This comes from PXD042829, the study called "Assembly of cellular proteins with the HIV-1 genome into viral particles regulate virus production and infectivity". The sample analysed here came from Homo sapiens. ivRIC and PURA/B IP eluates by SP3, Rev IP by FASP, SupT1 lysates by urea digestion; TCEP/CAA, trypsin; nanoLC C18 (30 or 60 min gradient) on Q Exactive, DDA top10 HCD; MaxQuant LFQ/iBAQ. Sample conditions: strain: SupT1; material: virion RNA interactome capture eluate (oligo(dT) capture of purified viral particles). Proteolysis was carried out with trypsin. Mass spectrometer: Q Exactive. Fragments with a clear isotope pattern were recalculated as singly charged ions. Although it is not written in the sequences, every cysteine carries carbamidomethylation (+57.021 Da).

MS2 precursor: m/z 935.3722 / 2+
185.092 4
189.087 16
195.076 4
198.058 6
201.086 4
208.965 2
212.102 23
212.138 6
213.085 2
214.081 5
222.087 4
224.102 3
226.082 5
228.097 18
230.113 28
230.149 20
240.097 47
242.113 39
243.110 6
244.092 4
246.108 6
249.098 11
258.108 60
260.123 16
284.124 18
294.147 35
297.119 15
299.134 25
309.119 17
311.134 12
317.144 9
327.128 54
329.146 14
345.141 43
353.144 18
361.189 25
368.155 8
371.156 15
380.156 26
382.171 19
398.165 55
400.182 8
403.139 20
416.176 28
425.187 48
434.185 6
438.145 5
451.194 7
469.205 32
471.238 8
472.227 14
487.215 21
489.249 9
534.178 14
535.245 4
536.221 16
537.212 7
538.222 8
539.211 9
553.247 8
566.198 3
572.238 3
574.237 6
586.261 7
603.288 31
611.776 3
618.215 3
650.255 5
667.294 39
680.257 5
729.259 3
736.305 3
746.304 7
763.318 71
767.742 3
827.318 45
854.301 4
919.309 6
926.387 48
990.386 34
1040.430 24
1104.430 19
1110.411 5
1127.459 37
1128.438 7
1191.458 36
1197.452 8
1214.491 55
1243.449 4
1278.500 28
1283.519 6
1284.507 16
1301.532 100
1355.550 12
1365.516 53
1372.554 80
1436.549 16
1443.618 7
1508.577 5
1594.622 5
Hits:
#1 SSTSAASSSNYCNQMM[Oxidation]K | highly likely, 95%
PTMs: oxidation on M16 | Chemical formula: C71H116N22O31S3 | Monoisotopic mass: 1868.7339 Da | Error: -2.2 ppm | Explained intensity: 60% | Measured neutral mass: 1868.730 Da | Termini: one end was not made by the enzyme | Order not fixed by the main ion series: S1-T3, S4-A5, M16-K17
Labelled peaks:
* 1372.554 = y12-CH4SO
* 763.318 = y6-CH4SO
* 258.108 = b3-H2O
* 1214.491 = y10-CH4SO
* 1365.516 = y11
* 926.387 = y7-CH4SO
* 425.187 = y3
* 827.318 = y6
* 345.141 = b4-H2O
* 242.113 = internal TSA-H2O
* 667.294 = y5
* 1127.459 = y9-CH4SO
* 1191.458 = y9
* 294.147 = y2
* 990.386 = y7
* 603.288 = y5-CH4SO
* 1278.500 = y10
* 416.176 = b5-H2O
* 230.113 = internal SAA
* 361.189 = y3-CH4SO
* 1040.430 = y8-CH4SO
* 212.102 = internal SAA-H2O
* 487.215 = b6-H2O
* 403.139 = internal CNQ
* 230.149 = y2-CH4SO
* 1104.430 = y8
* 228.097 = internal ASS-H2O
* 1436.549 = y12
* 260.123 = internal TSA
* 536.221 = y4-NH3
* 534.178 = internal CNQM
* 489.249 = y4-CH4SO
* 317.144 = internal SAAS
* 553.247 = y4
* 574.237 = b7-H2O
* 434.185 = b5
* 246.108 = internal ASS
* 1594.622 = y14
* 438.145 = internal NYC
* 650.255 = y5-NH3
* 566.198 = internal YCNQ